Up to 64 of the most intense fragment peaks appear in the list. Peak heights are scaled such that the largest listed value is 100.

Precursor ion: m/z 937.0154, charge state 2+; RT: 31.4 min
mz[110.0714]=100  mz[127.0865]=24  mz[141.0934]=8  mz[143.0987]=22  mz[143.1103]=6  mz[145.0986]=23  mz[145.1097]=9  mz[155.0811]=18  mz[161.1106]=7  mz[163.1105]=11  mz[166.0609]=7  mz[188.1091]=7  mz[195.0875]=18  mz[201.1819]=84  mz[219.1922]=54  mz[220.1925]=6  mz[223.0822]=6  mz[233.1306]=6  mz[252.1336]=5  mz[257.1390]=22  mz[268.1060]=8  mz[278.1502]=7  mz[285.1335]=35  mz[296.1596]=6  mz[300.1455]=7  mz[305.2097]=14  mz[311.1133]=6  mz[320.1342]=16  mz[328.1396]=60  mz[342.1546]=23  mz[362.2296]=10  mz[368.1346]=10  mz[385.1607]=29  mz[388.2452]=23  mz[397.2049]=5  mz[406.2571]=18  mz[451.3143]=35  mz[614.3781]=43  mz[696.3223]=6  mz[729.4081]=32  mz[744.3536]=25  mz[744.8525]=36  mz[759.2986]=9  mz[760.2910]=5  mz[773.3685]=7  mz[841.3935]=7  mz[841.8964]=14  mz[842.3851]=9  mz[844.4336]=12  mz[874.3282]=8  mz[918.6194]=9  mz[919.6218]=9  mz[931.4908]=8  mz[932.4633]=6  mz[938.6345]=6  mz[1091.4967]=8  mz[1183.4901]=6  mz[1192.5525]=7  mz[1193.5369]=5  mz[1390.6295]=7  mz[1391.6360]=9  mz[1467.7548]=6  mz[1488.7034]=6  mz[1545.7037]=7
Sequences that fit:
1) [iTRAQ8plex]-TPVSC[Carbamidomethyl]TIEETK[iTRAQ8plex] | tentative
Ion assignments:
  451.3143 y1
  406.2571 b1
  1467.7548 y10
  932.4633 b6-H2O

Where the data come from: The sample was taken from Penaeus vannamei. The protease used was trypsin. Analysis was carried out on Q Exactive HF.